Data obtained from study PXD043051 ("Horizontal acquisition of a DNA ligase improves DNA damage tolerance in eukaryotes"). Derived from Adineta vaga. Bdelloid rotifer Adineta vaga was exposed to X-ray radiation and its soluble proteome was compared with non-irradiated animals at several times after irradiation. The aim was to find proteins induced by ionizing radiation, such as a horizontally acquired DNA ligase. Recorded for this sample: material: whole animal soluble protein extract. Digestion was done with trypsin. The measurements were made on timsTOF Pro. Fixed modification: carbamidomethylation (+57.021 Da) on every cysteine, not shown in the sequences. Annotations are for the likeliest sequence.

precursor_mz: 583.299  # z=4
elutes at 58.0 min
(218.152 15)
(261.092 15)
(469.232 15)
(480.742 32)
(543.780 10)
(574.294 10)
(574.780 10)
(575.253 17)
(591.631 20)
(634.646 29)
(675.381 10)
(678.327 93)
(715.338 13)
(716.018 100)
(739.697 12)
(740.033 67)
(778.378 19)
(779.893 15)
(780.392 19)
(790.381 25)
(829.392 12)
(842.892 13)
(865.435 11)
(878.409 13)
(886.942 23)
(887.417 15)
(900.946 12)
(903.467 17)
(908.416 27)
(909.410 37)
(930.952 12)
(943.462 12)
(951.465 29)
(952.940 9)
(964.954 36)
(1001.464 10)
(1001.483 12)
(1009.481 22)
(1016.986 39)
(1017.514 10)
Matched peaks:
ion	m/z
y2	218.15
y9^2	480.74
y14^2	779.89
y16^2	886.94
y16^3	591.63
y17^2	951.47
y17^3	634.65
y18^2	1016.99
y18^3	678.33
y19^3	716.02
y20^3	739.70
y9-NH3	943.46
internal-ME	261.09
y14^2 13C	780.39
Top candidate: IAIMEVDLERAEDRAEAAEAK
How sure: fairly confident
Alternatives: none close
Mods: none | Calculated mass: 2329.1584 Da | Backbone bonds with an ion: 8 of 20 | Neutral mass: 2329.167 Da | Residues the ladder does not order: V6-D7, L8-E12, D13-E19, A20-K21